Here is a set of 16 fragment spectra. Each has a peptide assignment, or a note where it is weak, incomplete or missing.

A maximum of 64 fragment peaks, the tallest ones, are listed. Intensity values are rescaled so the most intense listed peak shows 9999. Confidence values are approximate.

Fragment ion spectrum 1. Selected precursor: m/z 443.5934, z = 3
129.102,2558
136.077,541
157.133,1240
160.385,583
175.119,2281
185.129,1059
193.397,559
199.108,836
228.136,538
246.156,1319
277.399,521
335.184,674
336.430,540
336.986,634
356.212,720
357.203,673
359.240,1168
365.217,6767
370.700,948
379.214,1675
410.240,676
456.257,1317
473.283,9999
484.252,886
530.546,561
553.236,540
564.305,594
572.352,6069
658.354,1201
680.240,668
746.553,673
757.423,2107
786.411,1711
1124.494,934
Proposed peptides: {"TKKADNVVNIAR": "firm, 99%"}
Calculated monoisotopic mass: 1327.7572 Da
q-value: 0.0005
From protein: Nuclear pore complex protein Nup205 (NUP205, Q92621)
Location: 890-901
Peak annotations: y1 at 175.119, y2 at 246.156, y3 at 359.240, y4 at 473.283, y5 at 572.352, b6 at 658.354, b7 at 757.423, b7^2 at 379.214, y4-17 at 456.257, b7-17^2 at 370.700, internal-IA-28 at 157.133, internal-IA at 185.129, internal-NI at 228.136

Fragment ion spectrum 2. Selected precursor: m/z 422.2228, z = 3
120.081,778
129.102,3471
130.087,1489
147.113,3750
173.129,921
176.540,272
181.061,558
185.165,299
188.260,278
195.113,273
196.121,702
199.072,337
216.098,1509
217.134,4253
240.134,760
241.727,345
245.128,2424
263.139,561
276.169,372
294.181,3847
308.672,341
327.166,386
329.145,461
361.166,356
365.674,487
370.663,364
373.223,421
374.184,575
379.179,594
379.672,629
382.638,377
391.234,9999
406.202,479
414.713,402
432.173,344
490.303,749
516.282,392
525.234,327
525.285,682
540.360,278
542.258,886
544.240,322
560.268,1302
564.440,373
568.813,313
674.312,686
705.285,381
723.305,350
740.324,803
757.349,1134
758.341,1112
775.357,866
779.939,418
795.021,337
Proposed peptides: {"SQKTDNTVPFK": "firm, 99%"}
Calculated monoisotopic mass: 1263.6459 Da
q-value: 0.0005
From protein: PAX3- and PAX7-binding protein 1 (PAXBP1, Q9Y5B6)
Location: 367-377
Peak annotations: y1 at 147.113, y2 at 294.181, y3 at 391.234, y3^2 at 196.121, y4 at 490.303, y9^2 at 525.285, b2 at 216.098, b5 at 560.268, b6 at 674.312, b7 at 775.357, y1-18 at 129.102, y1-17 at 130.087, y2-18 at 276.169, y3-18 at 373.223, y9-18^2 at 516.282, b2-17 at 199.072, b3-17 at 327.166, b5-18 at 542.258, b6-17^2 at 329.145, b7-18 at 757.349, b7-18^2 at 379.179, b7-17^2 at 379.672, internal-PF-28 at 217.134, internal-PF at 245.128, internal-TDNT at 432.173, imm(F) at 120.081

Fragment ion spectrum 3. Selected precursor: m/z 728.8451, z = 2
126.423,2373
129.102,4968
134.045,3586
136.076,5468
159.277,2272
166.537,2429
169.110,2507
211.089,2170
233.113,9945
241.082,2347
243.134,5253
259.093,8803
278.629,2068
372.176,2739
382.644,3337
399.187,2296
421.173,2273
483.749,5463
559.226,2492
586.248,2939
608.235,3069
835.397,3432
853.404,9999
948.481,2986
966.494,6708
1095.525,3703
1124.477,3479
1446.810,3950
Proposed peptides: {"QGDPSTGPIIEEVD": "good, 90%"}
Calculated monoisotopic mass: 1455.6729 Da
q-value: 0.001
From protein: Heat shock 70 kDa protein 6 (HSPA6, P17066)
Location: 630-643
Peak annotations: y1 at 134.045, y2 at 233.113, b6 at 586.248, b9 at 853.404, b10 at 966.494, b11 at 1095.525, b9-18 at 835.397, b10-18 at 948.481, internal-IEE at 372.176

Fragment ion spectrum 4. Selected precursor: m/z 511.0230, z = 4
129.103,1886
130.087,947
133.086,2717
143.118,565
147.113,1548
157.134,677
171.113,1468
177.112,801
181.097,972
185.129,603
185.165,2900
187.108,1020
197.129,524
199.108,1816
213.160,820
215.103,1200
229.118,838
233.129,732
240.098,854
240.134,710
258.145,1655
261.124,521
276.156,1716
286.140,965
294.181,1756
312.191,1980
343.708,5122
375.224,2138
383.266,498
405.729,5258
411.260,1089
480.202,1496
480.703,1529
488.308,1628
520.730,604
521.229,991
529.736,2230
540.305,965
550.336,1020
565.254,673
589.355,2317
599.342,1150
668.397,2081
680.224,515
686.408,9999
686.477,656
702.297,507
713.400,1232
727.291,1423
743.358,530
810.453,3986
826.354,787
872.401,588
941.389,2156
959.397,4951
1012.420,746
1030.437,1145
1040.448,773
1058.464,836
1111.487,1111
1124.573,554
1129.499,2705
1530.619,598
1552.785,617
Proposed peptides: {"EQEKDDVDVALLPTIVEK": "firm, 99%"}
Calculated monoisotopic mass: 2040.0627 Da
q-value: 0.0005
From protein: PAX3- and PAX7-binding protein 1 (PAXBP1, Q9Y5B6)
Location: 665-682
Peak annotations: y1 at 147.113, y2 at 276.156, y3 at 375.224, y4 at 488.308, y5 at 589.355, y6 at 686.408, y6^2 at 343.708, b8 at 959.397, b8^2 at 480.202, b9 at 1058.464, b9^2 at 529.736, b10 at 1129.499, b10^2 at 565.254, y1-18 at 129.103, y1-17 at 130.087, y2-18 at 258.145, y6-18 at 668.397, b2-18 at 240.098, b6-18 at 727.291, b7-18 at 826.354, b8-18 at 941.389, b9-18 at 1040.448, b9-18^2 at 520.730, b10-18 at 1111.487, internal-VA-28 at 143.118, internal-AL-28 at 157.134, internal-VA at 171.113, internal-PT-18 at 181.097, internal-AL at 185.129, internal-IV-28 at 185.165, internal-DV-28 at 187.108, internal-PT at 199.108, internal-IV at 213.160, internal-DV at 215.103, internal-VE at 229.118, internal-DVA at 286.140, internal-LPT-18 at 294.181, internal-LPT at 312.191, internal-PTIV at 411.260, internal-PTIVE at 540.305, b8^2 iso1 at 480.703

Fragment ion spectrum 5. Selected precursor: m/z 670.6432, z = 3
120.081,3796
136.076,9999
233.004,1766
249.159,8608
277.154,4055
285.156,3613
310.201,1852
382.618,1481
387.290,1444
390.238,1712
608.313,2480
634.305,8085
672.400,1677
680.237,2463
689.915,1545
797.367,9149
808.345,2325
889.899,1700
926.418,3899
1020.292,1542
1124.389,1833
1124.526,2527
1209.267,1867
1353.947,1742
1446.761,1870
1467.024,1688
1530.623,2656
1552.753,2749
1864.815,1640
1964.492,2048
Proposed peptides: {"YILM[+15.9949]AFQNSEYGDDSIK": "good, 90%"}
Calculated monoisotopic mass: 2008.9088 Da
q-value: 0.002
From protein: PAX3- and PAX7-binding protein 1 (PAXBP1, Q9Y5B6)
Location: 807-823
Peak annotations: y6 at 634.305, y7 at 797.367, y8 at 926.418, b2 at 277.154, b3 at 390.238, b5 at 608.313, a2 at 249.159, imm(F) at 120.081, imm(Y) at 136.076

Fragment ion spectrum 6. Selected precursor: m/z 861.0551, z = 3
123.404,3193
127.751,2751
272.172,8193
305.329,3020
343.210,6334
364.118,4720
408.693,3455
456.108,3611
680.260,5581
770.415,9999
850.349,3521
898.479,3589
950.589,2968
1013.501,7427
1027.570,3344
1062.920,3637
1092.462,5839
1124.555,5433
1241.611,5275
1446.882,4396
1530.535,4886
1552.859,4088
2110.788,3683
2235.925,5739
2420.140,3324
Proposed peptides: {"QSRM[+15.9949]DTDLETM[+15.9949]DLDQGGEALAPR": "good, 90%"}
Calculated monoisotopic mass: 2580.1432 Da
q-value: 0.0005
From protein: U5 small nuclear ribonucleoprotein 200 kDa helicase (SNRNP200, O75643)
Location: 384-406
Peak annotations: y2 at 272.172, y3 at 343.210, y8 at 770.415, y9 at 898.479, y10 at 1013.501, y12 at 1241.611, b9 at 1092.462, internal-M[+15.9949]DT at 364.118

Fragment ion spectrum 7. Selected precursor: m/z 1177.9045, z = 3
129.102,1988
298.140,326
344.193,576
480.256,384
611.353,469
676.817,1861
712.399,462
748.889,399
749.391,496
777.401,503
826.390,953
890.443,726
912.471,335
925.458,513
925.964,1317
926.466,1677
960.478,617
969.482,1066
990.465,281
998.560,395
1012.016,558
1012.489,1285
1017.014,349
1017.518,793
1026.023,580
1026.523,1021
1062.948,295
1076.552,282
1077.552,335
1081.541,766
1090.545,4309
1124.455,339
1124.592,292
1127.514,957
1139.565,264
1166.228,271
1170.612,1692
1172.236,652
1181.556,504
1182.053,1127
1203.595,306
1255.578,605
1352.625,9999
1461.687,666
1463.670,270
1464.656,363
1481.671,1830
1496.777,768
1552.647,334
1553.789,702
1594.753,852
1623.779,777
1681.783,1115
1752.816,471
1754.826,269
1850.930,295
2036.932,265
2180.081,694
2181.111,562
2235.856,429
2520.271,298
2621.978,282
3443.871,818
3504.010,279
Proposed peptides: {"GTKGPGITGTKGDPTGAGPEASLEPGADSVSMQAFSR": "firm, 99%"}
Calculated monoisotopic mass: 3530.6947 Da
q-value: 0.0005
From protein: RNA-binding protein 10 (RBM10, P98175)
Location: 462-498
Peak annotations: y4 at 480.256, y7 at 826.390, y8 at 925.458, y9 at 1012.489, y10 at 1127.514, y12 at 1255.578, y13 at 1352.625, y13^2 at 676.817, y14 at 1481.671, y15 at 1594.753, y16 at 1681.783, y17 at 1752.816, y24^2 at 1181.556, b4 at 344.193, b7 at 611.353, b8 at 712.399, b11 at 998.560, b13 at 1170.612, b17 at 1496.777, b17^2 at 748.889, b18 at 1553.789, b18^2 at 777.401, b20^2 at 890.443, b21 at 1850.930, b21^2 at 925.964, b22^2 at 969.482, b23^2 at 1026.023, b24 at 2180.081, b24^2 at 1090.545, y14-18 at 1463.670, y14-17 at 1464.656, b22-18^2 at 960.478, b23-18^2 at 1017.014, b23-17^2 at 1017.518, b24-18^2 at 1081.541, p-17^3 at 1172.236, internal-PEA at 298.140, b17^2 iso1 at 749.391, b21^2 iso1 at 926.466, b23^2 iso1 at 1026.523, y24^2 iso1 at 1182.053

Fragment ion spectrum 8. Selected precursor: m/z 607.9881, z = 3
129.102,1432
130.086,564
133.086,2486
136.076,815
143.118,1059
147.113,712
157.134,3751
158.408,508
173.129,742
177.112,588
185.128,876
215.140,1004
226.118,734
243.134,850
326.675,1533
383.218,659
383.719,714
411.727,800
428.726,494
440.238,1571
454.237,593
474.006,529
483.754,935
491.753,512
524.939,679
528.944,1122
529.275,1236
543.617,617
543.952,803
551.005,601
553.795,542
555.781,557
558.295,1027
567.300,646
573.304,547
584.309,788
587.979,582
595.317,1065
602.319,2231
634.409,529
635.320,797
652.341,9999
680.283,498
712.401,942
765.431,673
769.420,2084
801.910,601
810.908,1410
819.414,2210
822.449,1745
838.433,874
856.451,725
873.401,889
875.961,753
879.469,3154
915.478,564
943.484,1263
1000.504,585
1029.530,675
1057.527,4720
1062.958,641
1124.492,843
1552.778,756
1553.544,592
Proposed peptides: {"AIERLEGSSGGIGERYK": "firm, 99%"}
Calculated monoisotopic mass: 1820.9381 Da
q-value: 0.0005
From protein: PAX3- and PAX7-binding protein 1 (PAXBP1, Q9Y5B6)
Location: 426-442
Peak annotations: y1 at 147.113, y4 at 595.317, y5 at 652.341, y5^2 at 326.675, y6 at 765.431, y6^2 at 383.218, y7 at 822.449, y7^2 at 411.727, y8 at 879.469, y8^2 at 440.238, y9^2 at 483.754, y11^2 at 555.781, y15^2 at 819.414, y16^2 at 875.961, y16^3 at 584.309, b2 at 185.128, b6 at 712.401, b7 at 769.420, b8 at 856.451, b8^2 at 428.726, b9 at 943.484, b10 at 1000.504, b11 at 1057.527, y1-18 at 129.102, y1-17 at 130.086, y5-17 at 635.320, y15-17^2 at 810.908, b10-18^2 at 491.753, a2 at 157.134, a11 at 1029.530, internal-IE-28 at 215.140, internal-IE at 243.134, imm(Y) at 136.076

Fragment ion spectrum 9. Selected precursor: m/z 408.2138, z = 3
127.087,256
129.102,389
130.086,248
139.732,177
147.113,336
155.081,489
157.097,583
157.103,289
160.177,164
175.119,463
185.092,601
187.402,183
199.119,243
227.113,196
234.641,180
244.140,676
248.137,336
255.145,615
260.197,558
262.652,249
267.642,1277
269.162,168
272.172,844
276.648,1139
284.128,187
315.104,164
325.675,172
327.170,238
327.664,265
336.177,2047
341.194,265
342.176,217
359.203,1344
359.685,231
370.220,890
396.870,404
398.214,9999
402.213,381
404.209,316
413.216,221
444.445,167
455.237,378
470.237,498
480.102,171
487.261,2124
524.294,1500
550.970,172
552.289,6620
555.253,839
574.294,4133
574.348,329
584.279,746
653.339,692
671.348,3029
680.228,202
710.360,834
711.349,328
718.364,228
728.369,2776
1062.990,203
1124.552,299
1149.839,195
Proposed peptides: {"RSPGPGPSQSPR": "firm, 99%"}
Calculated monoisotopic mass: 1221.6214 Da
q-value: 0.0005
From protein: Calmodulin-regulated spectrin-associated protein 3 (CAMSAP3, Q9P1Y5)
Location: 768-779
Peak annotations: y1 at 175.119, y2 at 272.172, y3 at 359.203, y4 at 487.261, y5 at 574.294, y6 at 671.348, y6^2 at 336.177, y7 at 728.369, y8^2 at 413.216, b2 at 244.140, b3 at 341.194, b4 at 398.214, b5^2 at 248.137, b6 at 552.289, b6^2 at 276.648, y2-17 at 255.145, y3-17 at 342.176, y4-17 at 470.237, y6-18 at 653.339, y6-18^2 at 327.170, y6-17^2 at 327.664, y7-18 at 710.360, y7-17 at 711.349, y8-18^2 at 404.209, b2-17 at 227.113, b6-18^2 at 267.642, b8-18 at 718.364, b8-18^2 at 359.685, a4 at 370.220, a6 at 524.294, p-18^3 at 402.213, internal-PG-28 at 127.087, internal-PG at 155.081, internal-SP-28 at 157.097, internal-SP at 185.092

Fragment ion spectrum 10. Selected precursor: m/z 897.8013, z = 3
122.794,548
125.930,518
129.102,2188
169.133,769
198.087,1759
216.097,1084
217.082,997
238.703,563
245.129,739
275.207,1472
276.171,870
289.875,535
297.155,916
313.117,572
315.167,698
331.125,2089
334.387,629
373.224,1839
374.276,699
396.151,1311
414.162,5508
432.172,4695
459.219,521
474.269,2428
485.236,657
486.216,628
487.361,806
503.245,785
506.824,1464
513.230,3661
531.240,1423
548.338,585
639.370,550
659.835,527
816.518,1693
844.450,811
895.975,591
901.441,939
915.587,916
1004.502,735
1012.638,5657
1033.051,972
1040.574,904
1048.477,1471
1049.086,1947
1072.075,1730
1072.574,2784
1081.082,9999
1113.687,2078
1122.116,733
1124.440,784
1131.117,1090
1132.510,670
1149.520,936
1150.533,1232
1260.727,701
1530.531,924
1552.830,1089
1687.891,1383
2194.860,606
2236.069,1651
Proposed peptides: {"TDNTVPFKTPSNEM[+15.9949]TPVTIDLVKK": "firm, 99%"}
Calculated monoisotopic mass: 2690.3837 Da
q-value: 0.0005
From protein: PAX3- and PAX7-binding protein 1 (PAXBP1, Q9Y5B6)
Location: 370-393
Peak annotations: y2 at 275.207, y3 at 374.276, y4 at 487.361, y7 at 816.518, y8 at 915.587, y9 at 1012.638, y9^2 at 506.824, y10 at 1113.687, y11 at 1260.727, y15 at 1687.891, y15^2 at 844.450, y19^2 at 1081.082, b2 at 217.082, b3 at 331.125, b4 at 432.172, b5 at 531.240, b9 at 1004.502, y1-18 at 129.102, y10-18^2 at 548.338, y19-64^2 at 1049.086, y19-18^2 at 1072.075, y19-17^2 at 1072.574, b3-18 at 313.117, b4-18 at 414.162, b5-18 at 513.230, a5 at 503.245, internal-NT-18 at 198.087, internal-NT at 216.097, internal-PF at 245.129, internal-FK at 276.171, internal-NTV-18 at 297.155, internal-NTV at 315.167, internal-PFK at 373.224, internal-PFKT at 474.269, internal-PVTIDL at 639.370

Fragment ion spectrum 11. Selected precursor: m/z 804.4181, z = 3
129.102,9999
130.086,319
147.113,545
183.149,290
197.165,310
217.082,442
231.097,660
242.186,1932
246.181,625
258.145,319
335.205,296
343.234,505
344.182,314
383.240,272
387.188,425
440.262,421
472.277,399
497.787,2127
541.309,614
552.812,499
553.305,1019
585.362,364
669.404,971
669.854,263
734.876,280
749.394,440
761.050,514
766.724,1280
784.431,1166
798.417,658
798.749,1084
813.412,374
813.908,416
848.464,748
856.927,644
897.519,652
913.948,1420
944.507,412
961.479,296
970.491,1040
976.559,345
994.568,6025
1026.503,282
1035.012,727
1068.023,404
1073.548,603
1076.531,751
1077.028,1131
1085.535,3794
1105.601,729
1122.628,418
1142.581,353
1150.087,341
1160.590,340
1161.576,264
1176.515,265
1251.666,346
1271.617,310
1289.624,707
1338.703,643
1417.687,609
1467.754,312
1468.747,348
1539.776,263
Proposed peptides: {"IKTELNSSAESEQPLDKTGHVK": "firm, 99%"}
Calculated monoisotopic mass: 2410.2340 Da
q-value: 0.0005
From protein: PAX3- and PAX7-binding protein 1 (PAXBP1, Q9Y5B6)
Location: 148-169
Peak annotations: y1 at 147.113, y2 at 246.181, y3 at 383.240, y4 at 440.262, y5 at 541.309, y6 at 669.404, y6^2 at 335.205, y7 at 784.431, y8 at 897.519, y9 at 994.568, y9^2 at 497.787, y10 at 1122.628, y11 at 1251.666, y12 at 1338.703, y12^2 at 669.854, y13 at 1467.754, y15^2 at 813.412, y16^2 at 856.927, y17^2 at 913.948, y18^2 at 970.491, y19^2 at 1035.012, y20^2 at 1085.535, y21^3 at 766.724, b2 at 242.186, b3 at 343.234, b4 at 472.277, b5 at 585.362, b9 at 944.507, b10 at 1073.548, b11 at 1160.590, b12 at 1289.624, b13 at 1417.687, y1-18 at 129.102, y1-17 at 130.086, y9-18 at 976.559, y10-17 at 1105.601, y10-18^2 at 552.812, y10-17^2 at 553.305, y18-18^2 at 961.479, y19-17^2 at 1026.503, y20-18^2 at 1076.531, y20-17^2 at 1077.028, b12-18 at 1271.617, p-18^3 at 798.417, p-17^3 at 798.749, internal-ES at 217.082, internal-TE at 231.097, internal-TEL at 344.182, y15^2 iso1 at 813.908, y13 iso1 at 1468.747

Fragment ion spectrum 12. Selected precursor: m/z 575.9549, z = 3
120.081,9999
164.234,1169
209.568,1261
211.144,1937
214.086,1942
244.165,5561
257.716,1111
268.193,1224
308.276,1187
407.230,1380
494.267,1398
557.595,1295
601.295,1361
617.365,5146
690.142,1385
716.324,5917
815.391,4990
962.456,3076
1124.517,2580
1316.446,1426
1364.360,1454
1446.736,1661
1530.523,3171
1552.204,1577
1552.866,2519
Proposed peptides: {"RTLDDDVFM[+15.9949]PLYPK": "firm, 99%"}
Calculated monoisotopic mass: 1724.8444 Da
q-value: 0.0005
From protein: PAX3- and PAX7-binding protein 1 (PAXBP1, Q9Y5B6)
Location: 742-755
Peak annotations: y2 at 244.165, y3 at 407.230, y5 at 617.365, b5 at 601.295, b6 at 716.324, b7 at 815.391, b8 at 962.456, internal-PL at 211.144, imm(F) at 120.081

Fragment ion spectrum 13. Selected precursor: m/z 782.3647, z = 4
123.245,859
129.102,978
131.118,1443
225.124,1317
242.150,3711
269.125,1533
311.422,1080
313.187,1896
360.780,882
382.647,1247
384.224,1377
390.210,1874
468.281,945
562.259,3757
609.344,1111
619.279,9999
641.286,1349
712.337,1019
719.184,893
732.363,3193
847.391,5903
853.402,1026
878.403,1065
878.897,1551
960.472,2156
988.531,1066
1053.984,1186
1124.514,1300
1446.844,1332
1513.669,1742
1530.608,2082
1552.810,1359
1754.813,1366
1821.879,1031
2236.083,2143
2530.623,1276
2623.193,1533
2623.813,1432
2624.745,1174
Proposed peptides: {"LQAALDDEEAGGRPAMEPGNGSLDLGGDSAGR": "good, 90%"}
Calculated monoisotopic mass: 3125.4320 Da
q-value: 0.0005
From protein: Heterogeneous nuclear ribonucleoprotein U (HNRNPU, Q00839)
Location: 38-69
Peak annotations: y4 at 390.210, y6 at 562.259, y7 at 619.279, y8 at 732.363, y9 at 847.391, y10 at 960.472, b2 at 242.150, b3 at 313.187, b4 at 384.224, b17 at 1754.813, b2-17 at 225.124, internal-PGN at 269.125

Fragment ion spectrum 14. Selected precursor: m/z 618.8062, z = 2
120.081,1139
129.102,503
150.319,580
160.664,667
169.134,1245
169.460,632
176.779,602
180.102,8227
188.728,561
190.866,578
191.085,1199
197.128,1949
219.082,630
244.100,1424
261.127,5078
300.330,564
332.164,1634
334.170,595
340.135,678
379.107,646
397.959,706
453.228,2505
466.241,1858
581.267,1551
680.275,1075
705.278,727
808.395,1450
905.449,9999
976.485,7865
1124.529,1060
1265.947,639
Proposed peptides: {"LM[+15.9949]AKVEDMQR": "tentative, 60%"}
Peak annotations: y7 at 905.449, y7^2 at 453.228, y8 at 976.485, b2 at 261.127, b3 at 332.164, b2-64 at 197.128

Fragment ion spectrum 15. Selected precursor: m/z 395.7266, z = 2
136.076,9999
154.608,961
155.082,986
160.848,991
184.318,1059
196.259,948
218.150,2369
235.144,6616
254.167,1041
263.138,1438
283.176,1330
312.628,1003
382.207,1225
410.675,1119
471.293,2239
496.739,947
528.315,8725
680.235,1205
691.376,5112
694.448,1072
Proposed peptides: {"VYGPGVAK": "firm, 99%"}
Calculated monoisotopic mass: 789.4385 Da
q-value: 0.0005
From protein: Filamin-A (FLNA, P21333)
Location: 774-781
Peak annotations: y2 at 218.150, y5 at 471.293, y6 at 528.315, y7 at 691.376, b2 at 263.138, a2 at 235.144, internal-GP at 155.082, imm(Y) at 136.076

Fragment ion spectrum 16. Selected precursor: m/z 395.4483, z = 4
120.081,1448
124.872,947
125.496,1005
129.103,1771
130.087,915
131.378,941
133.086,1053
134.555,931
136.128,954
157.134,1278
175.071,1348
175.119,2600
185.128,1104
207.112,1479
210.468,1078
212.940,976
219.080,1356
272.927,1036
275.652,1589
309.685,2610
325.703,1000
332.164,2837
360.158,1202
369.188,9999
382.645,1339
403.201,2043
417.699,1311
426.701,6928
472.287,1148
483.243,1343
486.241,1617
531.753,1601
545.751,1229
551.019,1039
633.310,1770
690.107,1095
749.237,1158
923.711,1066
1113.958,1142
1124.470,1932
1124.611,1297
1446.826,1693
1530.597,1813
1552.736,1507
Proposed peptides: {"ALM[+15.9949]APNLDSFGRDR": "firm, 99%"}
Calculated monoisotopic mass: 1577.7620 Da
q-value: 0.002
From protein: PAX3- and PAX7-binding protein 1 (PAXBP1, Q9Y5B6)
Location: 505-518
Peak annotations: y1 at 175.119, y6^2 at 369.188, y7^2 at 426.701, y8^2 at 483.243, b2 at 185.128, b3 at 332.164, b4 at 403.201, y4-17 at 486.241, y5-17 at 633.310, y7-18^2 at 417.699, y9-17^2 at 531.753, a2 at 157.134, internal-M[+15.9949]A at 219.080, imm(F) at 120.081

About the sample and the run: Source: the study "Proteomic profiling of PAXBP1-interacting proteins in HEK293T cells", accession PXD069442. The biological material was derived from Homo sapiens. The study maps the protein interaction network of the spliceosome assembly factor PAXBP1 in HEK293T cells to understand how it mediates spliceosome assembly and alternative splicing. Digest: trypsin. Acquisition: HCD on Orbitrap Fusion.